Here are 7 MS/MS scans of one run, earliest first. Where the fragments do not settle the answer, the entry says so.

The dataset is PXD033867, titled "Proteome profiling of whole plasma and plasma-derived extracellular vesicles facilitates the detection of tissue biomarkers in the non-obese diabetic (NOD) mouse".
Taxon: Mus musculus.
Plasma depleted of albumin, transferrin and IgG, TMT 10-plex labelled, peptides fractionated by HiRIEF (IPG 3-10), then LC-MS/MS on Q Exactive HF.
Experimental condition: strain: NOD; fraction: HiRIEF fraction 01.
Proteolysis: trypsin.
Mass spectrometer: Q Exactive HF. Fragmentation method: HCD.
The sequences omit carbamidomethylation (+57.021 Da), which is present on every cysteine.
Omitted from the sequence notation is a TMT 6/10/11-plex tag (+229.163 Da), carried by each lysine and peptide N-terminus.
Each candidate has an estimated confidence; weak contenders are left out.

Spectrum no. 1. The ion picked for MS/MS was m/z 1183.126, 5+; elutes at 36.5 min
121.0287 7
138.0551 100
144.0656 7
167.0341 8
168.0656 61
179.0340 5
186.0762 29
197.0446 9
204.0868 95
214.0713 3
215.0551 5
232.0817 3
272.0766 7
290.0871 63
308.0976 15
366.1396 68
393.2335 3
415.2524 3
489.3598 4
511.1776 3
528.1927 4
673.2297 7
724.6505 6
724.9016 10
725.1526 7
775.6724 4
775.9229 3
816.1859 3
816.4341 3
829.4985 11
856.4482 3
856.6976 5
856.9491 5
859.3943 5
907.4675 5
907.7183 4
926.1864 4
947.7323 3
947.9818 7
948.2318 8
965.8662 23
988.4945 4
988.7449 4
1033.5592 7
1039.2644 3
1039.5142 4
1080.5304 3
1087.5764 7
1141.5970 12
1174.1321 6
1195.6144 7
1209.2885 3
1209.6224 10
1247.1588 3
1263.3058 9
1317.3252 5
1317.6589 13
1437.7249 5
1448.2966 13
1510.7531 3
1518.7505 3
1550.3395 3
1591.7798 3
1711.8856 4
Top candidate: no peptide assigned

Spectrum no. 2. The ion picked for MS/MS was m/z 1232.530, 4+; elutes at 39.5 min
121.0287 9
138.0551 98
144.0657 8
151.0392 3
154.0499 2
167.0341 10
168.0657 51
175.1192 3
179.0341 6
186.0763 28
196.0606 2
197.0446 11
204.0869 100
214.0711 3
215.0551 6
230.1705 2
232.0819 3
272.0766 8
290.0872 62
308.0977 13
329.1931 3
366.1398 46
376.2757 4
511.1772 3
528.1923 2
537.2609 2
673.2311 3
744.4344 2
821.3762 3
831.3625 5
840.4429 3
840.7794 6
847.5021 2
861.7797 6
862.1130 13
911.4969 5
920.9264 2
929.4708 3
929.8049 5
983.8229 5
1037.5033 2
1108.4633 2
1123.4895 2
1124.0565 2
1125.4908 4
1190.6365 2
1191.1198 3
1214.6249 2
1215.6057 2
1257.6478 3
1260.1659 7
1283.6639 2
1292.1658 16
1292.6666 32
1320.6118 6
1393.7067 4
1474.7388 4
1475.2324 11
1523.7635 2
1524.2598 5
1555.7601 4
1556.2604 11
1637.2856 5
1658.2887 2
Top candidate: none found

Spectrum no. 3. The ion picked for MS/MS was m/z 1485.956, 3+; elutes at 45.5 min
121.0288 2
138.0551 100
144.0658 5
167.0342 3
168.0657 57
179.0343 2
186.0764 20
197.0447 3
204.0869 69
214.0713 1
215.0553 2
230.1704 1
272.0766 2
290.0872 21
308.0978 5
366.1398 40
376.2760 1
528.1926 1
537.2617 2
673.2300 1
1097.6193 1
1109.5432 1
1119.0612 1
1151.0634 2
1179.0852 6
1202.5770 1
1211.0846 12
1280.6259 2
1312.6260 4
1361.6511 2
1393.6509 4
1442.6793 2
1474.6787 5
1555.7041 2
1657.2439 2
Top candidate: no confident match

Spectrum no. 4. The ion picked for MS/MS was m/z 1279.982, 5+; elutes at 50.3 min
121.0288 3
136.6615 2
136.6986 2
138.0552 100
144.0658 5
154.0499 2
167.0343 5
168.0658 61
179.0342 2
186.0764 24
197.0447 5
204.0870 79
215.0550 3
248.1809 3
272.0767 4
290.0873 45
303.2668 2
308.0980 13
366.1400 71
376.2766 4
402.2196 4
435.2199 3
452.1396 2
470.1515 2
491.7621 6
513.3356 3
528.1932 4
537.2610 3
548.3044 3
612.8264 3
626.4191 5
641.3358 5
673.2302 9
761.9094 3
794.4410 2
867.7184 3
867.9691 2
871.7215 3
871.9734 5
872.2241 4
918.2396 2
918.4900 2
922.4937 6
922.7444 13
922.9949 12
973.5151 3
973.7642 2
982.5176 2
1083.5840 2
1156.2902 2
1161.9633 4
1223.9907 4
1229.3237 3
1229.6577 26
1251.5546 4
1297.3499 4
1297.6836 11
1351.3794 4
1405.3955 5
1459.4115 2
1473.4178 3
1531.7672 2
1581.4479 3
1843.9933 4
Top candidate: no reliable match

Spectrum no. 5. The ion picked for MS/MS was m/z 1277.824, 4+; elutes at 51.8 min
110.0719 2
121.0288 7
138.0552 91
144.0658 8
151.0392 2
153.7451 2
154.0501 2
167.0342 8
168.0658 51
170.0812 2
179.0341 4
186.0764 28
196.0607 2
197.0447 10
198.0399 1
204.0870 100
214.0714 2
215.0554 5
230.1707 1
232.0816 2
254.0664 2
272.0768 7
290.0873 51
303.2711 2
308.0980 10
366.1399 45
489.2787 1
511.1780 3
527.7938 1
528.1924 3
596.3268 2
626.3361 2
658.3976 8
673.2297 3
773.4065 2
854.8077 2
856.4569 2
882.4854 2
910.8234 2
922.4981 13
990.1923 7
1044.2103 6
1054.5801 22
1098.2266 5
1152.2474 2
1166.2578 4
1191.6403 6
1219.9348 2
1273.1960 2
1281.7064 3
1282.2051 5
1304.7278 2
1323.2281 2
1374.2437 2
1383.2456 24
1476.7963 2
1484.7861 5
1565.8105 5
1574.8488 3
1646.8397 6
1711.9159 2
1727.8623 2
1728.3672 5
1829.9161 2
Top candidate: not identified

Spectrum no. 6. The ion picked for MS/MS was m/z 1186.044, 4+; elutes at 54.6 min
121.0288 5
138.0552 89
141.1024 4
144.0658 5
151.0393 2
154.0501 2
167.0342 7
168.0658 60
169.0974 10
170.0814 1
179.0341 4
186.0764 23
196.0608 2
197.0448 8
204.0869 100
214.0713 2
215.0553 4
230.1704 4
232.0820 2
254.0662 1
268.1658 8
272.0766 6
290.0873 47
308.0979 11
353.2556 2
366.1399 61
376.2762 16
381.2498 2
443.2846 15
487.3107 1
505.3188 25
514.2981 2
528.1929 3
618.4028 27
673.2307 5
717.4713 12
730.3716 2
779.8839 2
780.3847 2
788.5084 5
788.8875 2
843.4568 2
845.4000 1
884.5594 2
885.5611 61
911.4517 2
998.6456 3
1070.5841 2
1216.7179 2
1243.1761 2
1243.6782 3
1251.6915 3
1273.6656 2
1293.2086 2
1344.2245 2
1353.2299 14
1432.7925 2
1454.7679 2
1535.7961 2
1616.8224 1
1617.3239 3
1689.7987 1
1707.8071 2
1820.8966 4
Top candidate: FHSELNISESMIPAVIEQYLR with an N-glycan of about 2035 Da, composition not settled, taking the precursor as the M+1 isotope peak (0.90)
Labelled peaks:
  204.09 HexNAc
  138.06 HexNAc fragment
  366.14 HexHexNAc
  168.07 HexNAc-2H2O
  290.09 NeuGc-H2O
  186.08 HexNAc-H2O
  1353.23 Y0^2+
  308.10 NeuGc
  169.10 PA internal
  268.17 PAV internal
  144.07 HexNAc fragment
  141.10 PA-CO internal
  230.17 intact tag
  528.19 Hex2HexNAc
  1454.77 Y1^2+
  514.30 b2
  730.37 b4
  843.46 b5
  381.25 IPAV internal
  1070.58 b7

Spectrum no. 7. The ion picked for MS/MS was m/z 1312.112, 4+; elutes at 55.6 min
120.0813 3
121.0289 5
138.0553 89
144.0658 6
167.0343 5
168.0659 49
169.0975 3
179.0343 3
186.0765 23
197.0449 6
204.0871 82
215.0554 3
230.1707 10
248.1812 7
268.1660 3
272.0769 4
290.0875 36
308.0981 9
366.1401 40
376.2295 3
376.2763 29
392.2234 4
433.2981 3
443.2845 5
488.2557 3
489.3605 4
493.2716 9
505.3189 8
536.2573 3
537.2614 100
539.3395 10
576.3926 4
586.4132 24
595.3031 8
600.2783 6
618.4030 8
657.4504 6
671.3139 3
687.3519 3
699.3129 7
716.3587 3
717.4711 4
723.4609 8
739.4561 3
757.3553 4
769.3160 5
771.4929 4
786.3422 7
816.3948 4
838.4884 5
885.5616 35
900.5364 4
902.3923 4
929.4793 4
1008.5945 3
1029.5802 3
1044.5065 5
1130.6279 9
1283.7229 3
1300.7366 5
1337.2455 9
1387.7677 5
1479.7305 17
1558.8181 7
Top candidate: no reliable match